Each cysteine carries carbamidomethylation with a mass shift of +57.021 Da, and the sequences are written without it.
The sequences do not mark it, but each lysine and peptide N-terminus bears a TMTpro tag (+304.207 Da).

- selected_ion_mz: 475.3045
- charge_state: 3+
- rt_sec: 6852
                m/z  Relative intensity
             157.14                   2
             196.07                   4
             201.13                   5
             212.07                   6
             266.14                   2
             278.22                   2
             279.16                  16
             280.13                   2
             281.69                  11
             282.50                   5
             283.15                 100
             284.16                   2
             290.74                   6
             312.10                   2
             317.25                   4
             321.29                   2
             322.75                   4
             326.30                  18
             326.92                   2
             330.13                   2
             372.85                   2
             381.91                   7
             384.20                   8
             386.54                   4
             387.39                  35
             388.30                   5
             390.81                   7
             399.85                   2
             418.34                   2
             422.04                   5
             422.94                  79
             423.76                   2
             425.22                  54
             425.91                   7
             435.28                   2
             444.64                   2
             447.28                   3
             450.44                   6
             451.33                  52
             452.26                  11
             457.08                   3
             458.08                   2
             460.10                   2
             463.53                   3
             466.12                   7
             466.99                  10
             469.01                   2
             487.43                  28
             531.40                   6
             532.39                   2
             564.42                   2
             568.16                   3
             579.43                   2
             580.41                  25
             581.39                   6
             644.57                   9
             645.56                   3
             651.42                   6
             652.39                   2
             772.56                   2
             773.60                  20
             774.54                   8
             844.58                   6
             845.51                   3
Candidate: LLLEAEK
Estimated probability: 70%
Next best: IILEAEK (30%)
The sequence fits with Ile and with Leu.
What each peak is, taking the likeliest candidate: y2(2+) at 290.74, y3(2+) at 326.30, b4(2+) at 387.39, y4(2+) at 390.81, b1 at 418.34, b5(2+) at 422.94, y5(2+) at 447.28, y1 at 451.33, y1 iso1 at 452.26, b6(2+) at 487.43, b2 at 531.40, b2 iso1 at 532.39, y2 at 580.41, y2 iso1 at 581.39, b3 at 644.57, b3 iso1 at 645.56, y3 at 651.42, y3 iso1 at 652.39, b4 at 773.60, b4 iso1 at 774.54, b5 at 844.58, b5 iso1 at 845.51

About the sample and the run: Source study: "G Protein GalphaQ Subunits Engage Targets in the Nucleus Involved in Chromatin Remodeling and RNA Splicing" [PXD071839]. organism=Homo sapiens. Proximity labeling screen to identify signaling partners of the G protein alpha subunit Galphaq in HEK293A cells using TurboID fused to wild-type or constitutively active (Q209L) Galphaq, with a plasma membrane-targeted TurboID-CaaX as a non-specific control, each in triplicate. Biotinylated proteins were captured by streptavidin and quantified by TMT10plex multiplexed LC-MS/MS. Digestion was done with trypsin. The instrument was Orbitrap Fusion, and the fragmentation method was CID. Fragment tolerance: 0.5 m/z.